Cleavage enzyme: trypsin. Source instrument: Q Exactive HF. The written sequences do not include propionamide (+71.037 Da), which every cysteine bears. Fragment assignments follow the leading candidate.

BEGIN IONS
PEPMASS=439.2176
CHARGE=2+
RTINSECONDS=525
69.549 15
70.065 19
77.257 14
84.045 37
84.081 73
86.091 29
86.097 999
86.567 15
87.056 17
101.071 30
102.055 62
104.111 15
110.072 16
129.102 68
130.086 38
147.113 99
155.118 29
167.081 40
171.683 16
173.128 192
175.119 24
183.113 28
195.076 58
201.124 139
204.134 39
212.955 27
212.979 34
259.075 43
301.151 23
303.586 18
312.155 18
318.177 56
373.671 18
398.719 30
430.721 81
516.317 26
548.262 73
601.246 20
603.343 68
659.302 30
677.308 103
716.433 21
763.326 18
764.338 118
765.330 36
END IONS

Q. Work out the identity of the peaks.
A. y1 147.113, y2 204.134, y3 318.177, y5 548.262, y6 677.308, y7 764.338, b2 201.124, y1-18 129.102, y1-17 130.086, y3-17 301.151, y6-18 659.302, y7-18(2+) 373.671, b2-18 183.113, b3-18 312.155, a2 173.128, immonium E-18 84.045, immonium K-17 84.081, immonium L/I 86.097, immonium N 87.056, immonium E 102.055

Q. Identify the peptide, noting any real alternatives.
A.
  LSETENGK	confident

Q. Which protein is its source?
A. D-aminoacyl-tRNA deacylase 2 (DTD2, A0AAA9SKL6), residues 69 to 76 (other genes whose proteins hold it: 1).

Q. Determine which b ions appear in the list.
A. b2.

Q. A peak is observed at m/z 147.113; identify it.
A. The peak at m/z 147.113 is the ion y1, which here means the last residue (K), charge 1+.

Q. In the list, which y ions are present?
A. y1, y2, y3, y5, y6 and y7.